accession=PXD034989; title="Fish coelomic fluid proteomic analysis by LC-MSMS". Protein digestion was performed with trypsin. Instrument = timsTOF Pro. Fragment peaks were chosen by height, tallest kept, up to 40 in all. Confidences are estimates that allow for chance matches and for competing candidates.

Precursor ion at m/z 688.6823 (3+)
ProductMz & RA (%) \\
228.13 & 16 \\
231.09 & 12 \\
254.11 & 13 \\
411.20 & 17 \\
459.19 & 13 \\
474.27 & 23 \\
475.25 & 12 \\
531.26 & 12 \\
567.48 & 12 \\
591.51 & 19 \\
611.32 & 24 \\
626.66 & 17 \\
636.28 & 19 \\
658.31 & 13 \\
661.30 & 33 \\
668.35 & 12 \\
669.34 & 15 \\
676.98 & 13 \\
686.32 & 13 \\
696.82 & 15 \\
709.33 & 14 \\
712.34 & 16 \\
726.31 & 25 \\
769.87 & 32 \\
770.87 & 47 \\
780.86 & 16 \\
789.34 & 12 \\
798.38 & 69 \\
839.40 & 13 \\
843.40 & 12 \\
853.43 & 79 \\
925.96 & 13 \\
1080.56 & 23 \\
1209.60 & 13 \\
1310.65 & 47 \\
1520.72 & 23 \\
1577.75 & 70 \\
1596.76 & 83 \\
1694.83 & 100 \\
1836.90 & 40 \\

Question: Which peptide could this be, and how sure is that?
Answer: VQAAVGPMTENLGQGHGQAAK (secure)

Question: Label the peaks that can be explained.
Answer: 228.13: b2 | 459.19: PMTE internal | 474.27: y5 | 475.25: y10-NH3²⁺ | 611.32: y6 | 668.35: y7 | 712.34: y14-H2O²⁺ | 769.87: y15²⁺ | 798.38: y16²⁺ | 839.40: y17-NH3²⁺ | 853.43: y9 | 1080.56: y11 | 1209.60: y12 | 1310.65: y13 | 1520.72: y15-H2O | 1577.75: y16-H2O | 1694.83: y17 | 1836.90: y19

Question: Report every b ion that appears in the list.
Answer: b2.

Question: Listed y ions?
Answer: y5, y6, y7, y9, y11, y12, y13, y15, y16, y17 and y19.

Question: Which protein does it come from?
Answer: Apolipoprotein A-II (GSONMT00022242001, A0A060YWV7, Oncorhynchus mykiss), residues 137 to 157 (other genes whose proteins hold it: 3).